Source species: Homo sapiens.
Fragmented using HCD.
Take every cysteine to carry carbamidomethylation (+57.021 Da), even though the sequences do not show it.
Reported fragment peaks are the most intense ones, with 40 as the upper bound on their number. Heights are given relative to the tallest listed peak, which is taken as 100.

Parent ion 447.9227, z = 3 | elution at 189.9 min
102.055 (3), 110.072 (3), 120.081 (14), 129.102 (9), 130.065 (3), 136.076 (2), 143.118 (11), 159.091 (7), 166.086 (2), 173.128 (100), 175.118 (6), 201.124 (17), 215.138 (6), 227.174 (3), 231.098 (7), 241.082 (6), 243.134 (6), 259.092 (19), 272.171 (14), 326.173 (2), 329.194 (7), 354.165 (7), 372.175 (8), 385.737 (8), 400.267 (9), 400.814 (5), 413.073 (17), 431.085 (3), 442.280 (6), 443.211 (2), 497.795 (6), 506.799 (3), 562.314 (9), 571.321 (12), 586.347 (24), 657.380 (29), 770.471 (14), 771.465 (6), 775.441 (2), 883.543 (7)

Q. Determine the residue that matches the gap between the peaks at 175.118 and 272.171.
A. Difference 97.053, in line with proline (P) (residue mass 97.053).

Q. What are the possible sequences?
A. {"SLEELLAWKPR": 0.99}

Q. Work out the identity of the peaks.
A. 102.055 [immonium E], 159.091 [immonium W], 173.128 [a2], 175.118 [y1], 201.124 [b2], 215.138 [LE-CO internal], 227.174 [LL internal], 231.098 [EE-CO internal], 241.082 [EE-H2O internal], 243.134 [LE internal], 259.092 [EE internal], 272.171 [y2], 329.194 [y5 2+], 354.165 [LEE-H2O internal], 372.175 [LEE internal], 385.737 [y6 2+], 400.267 [y3], 442.280 [y7 2+], 497.795 [y8-H2O 2+], 506.799 [y8 2+], 562.314 [y9-H2O 2+], 571.321 [y9 2+], 586.347 [y4], 657.380 [y5], 770.471 [y6], 883.543 [y7]